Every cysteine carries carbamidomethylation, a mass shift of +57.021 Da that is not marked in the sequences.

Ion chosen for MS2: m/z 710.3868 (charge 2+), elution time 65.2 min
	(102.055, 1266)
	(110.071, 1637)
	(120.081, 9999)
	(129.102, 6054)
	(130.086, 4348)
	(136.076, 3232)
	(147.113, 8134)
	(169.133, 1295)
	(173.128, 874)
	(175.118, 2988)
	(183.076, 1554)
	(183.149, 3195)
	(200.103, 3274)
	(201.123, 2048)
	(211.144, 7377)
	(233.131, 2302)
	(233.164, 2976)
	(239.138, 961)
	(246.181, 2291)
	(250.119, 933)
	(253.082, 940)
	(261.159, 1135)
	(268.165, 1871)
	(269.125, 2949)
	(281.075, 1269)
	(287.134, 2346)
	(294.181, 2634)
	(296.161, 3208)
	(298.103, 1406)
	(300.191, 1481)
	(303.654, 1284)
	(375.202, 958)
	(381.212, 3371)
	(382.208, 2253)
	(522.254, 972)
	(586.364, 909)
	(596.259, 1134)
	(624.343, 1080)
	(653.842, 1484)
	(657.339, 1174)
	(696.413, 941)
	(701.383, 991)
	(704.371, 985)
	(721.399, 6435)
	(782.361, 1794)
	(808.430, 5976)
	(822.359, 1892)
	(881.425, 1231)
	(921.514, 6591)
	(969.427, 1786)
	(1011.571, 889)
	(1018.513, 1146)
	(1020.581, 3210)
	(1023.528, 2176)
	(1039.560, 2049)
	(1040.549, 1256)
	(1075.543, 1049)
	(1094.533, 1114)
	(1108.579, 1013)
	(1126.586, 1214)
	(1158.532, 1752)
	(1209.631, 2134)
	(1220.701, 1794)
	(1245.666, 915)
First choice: LPPREGFLESFK (0.90)
Elemental formula: C67H102N16O18 | Precursor mass error: +2.3 ppm | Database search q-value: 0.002 | Source protein: Mitochondrial inner membrane protein OXA1L (OXA1L, Q15070) | Protein positions: 355-366 | Species: Homo sapiens | Observed mass: 1418.759 Da | Order not shown by the fragments: P3-E9
Peaks accounted for: imm E (102.055), imm F (120.081), y(1)-H2O (129.102), y(1)-NH3 (130.086), y(1) (147.113), a(2) (183.149), b(2) (211.144), y(2) (294.181), y(3) (381.212), y(11)^2 (653.842), p-H2O^2 (701.383), b(9) (1039.560), b(10)-H2O (1108.579), b(10) (1126.586), y(10) (1209.631)
Probably mixed in: AQSLVISPPAPSPR, charge 2, m/z 710.40; its peaks: y(1) (175.118), b(2) (200.103), b(3) (287.134), y(6) (624.343), y(7) (721.399), y(8) (808.430), y(9) (921.514), y(10) (1020.581), y(12) (1220.701)

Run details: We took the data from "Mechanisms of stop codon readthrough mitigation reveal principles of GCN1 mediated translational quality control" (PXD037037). Species in the dataset: Caenorhabditis elegans and Homo sapiens. The proteins were cleaved with trypsin. Instrument: Q Exactive HF, HCD.